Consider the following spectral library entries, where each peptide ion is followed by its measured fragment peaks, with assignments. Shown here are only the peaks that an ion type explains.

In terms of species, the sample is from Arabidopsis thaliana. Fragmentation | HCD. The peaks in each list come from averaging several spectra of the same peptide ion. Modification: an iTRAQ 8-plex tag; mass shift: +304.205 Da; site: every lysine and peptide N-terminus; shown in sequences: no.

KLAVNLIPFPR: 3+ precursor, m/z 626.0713
175.1185 Th, 36 (y1); 214.1186 Th, 17 (int. VN); 255.1450 Th, 100 (y2-NH3); 272.1713 Th, 30 (y2); 285.1553 Th, 15 (int. AVN); 305.2084 Th, 20 (tag ion); 369.2564 Th, 78 (b1++); 425.7976 Th, 38 (b2++); 461.3174 Th, 37 (b3++); 516.2922 Th, 66 (y4)
567.8728 Th, 51 (b5++)
Conf.: 99%

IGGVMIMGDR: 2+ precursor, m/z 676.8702
104.0526 Th, 13 (imm(M)); 158.0923 Th, 19 (y1-NH3); 175.1188 Th, 100 (y1); 214.1183 Th, 22 (int. GGV); 273.1193 Th, 8 (y2-NH3); 288.1365 Th, 7 (int. GVM); 304.0965 Th, 5 (int. MGD); 305.2094 Th, 9 (tag ion); 330.1405 Th, 13 (y3-NH3); 345.1593 Th, 27 (int. GGVM)
347.1693 Th, 9 (y3); 390.3001 Th, 8 (a1); 418.2937 Th, 21 (b1); 461.1817 Th, 18 (y4-NH3); 478.2077 Th, 15 (y4); 532.3367 Th, 11 (b3); 591.2937 Th, 10 (y5); 631.4039 Th, 18 (b4); 722.3347 Th, 14 (y6); 762.4486 Th, 12 (b5)
878.4213 Th, 8 (y8); 935.4429 Th, 30 (y9)
Conf.: 99%

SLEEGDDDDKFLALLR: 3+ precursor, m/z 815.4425
158.0927 Th, 16 (y1-NH3); 175.1183 Th, 100 (y1); 271.1741 Th, 23 (y2-NH3); 288.2002 Th, 16 (y2); 305.2064 Th, 9 (tag ion); 332.1949 Th, 9 (int. FLA); 392.2407 Th, 65 (b1); 401.2836 Th, 20 (y3); 472.3246 Th, 33 (y4); 477.3287 Th, 14 (a2)
487.3160 Th, 11 (b2-H2O); 505.3233 Th, 26 (b2); 582.8889 Th, 15 (y7++); 585.4088 Th, 38 (y5); 634.3685 Th, 40 (b3); 732.4738 Th, 49 (y6); 763.4113 Th, 13 (b4); 1164.7764 Th, 10 (y7); 1280.5359 Th, 12 (b9)
Conf.: 99%

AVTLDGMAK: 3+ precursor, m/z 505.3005
104.0528 Th, 25 (imm(M)); 187.1443 Th, 21 (int. TL-CO); 215.1401 Th, 7 (int. TL); 229.1182 Th, 7 (int. LD); 286.1421 Th, 4 (int. LDG); 305.2103 Th, 16 (tag ion); 330.1670 Th, 6 (int. TLD); 348.2510 Th, 7 (a1); 376.2471 Th, 100 (b1); 447.3213 Th, 11 (a2)
451.3147 Th, 61 (y1); 475.3155 Th, 47 (b2); 522.3528 Th, 32 (y2); 558.3520 Th, 36 (b3-H2O); 576.3633 Th, 23 (b3); 804.4661 Th, 8 (b5); 861.4912 Th, 12 (b6)
Conf.: 99%

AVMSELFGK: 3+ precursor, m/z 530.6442
102.0546 Th, 13 (imm(E)); 104.0525 Th, 16 (imm(M)); 199.0714 Th, 6 (int. SE-H2O); 217.0817 Th, 8 (int. SE); 305.2095 Th, 15 (tag ion); 348.2517 Th, 7 (a1); 376.2462 Th, 100 (b1); 447.3186 Th, 14 (a2); 451.3141 Th, 43 (y1); 475.3142 Th, 73 (b2)
508.3355 Th, 40 (y2); 606.3545 Th, 25 (b3); 655.4036 Th, 16 (y3); 675.3761 Th, 22 (b4-H2O); 693.3853 Th, 14 (b4); 794.4327 Th, 10 (a5); 804.4153 Th, 8 (b5-H2O); 822.4272 Th, 19 (b5)
Conf.: 99%